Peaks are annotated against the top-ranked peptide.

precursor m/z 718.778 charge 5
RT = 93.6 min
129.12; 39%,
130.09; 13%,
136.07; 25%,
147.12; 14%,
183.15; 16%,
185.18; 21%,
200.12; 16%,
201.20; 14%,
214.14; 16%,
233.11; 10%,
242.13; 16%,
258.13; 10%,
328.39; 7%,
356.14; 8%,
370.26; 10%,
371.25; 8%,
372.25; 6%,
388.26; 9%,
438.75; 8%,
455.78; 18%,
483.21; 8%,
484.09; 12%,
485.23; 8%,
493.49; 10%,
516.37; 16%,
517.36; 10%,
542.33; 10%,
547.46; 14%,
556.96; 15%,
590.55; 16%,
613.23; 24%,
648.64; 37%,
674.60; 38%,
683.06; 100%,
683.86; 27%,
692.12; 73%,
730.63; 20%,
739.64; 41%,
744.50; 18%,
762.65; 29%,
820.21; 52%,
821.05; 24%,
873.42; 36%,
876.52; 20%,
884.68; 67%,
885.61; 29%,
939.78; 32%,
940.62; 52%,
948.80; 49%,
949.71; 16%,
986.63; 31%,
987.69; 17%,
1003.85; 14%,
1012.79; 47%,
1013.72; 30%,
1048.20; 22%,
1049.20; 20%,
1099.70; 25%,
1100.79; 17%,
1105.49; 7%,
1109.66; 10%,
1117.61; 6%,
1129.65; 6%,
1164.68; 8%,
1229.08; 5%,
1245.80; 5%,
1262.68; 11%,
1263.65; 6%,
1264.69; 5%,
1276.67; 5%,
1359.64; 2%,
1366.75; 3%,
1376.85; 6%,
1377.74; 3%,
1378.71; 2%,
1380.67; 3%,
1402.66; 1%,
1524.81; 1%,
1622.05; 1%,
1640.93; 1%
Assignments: [(147.12, "y1"), (388.26, "y3"), (516.37, "y4"), (744.50, "y6"), (873.42, "y7"), (986.63, "y8"), (1099.70, "y9"), (1262.68, "y10"), (1376.85, "y11"), (762.65, "y12++"), (820.21, "y13++"), (884.68, "y14++"), (948.80, "y15++"), (1012.79, "y17++"), (1048.20, "y18++"), (242.13, "b2"), (370.26, "b3"), (483.21, "b8++"), (648.64, "b11++"), (692.12, "b12++"), (542.33, "b15+++"), (1164.68, "b21++"), (129.12, "y1-H2O"), (1245.80, "y10-NH3"), (214.14, "a2"), (613.23, "b10++ or y5-H2O"), (876.52, "b7-NH3 or y23+++"), (136.07, "Imm-Y"), (987.69, "y8 isotope"), (1100.79, "y9 isotope"), (1263.65, "y10 isotope"), (1377.74, "y11 isotope")]
Candidate: QLQKEHEAFLASLAGAQEDFNYLLELDKQIK
Assignment confidence: 0.99
Formula: C162H253N41O51
Monoisotopic mass: 3588.8464 Da
Protein: Spectrin alpha chain, erythrocytic 1 (Spta1, P08032)
Position in protein: 2076-2106
Species: Mus musculus
Precursor neutral mass: 3588.854 Da
Order taken from the database: Q1-L2, K4-A8, F9-A11, L26-D27, Q29-I30

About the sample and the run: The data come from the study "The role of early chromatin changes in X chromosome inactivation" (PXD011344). The sample material stems from Mus musculus. Recorded for this sample: strain: TX1072 female embryonic stem cell line or derived clone; material: embryonic stem cell nuclear extract; extract: anti-FLAG immunoprecipitation, on-bead digest. Proteins were subjected to digestion with trypsin. For these measurements the instrument was Orbitrap Fusion and fragmentation was done by HCD. Low-resolution MS/MS; allow 0.5 m/z on fragment masses.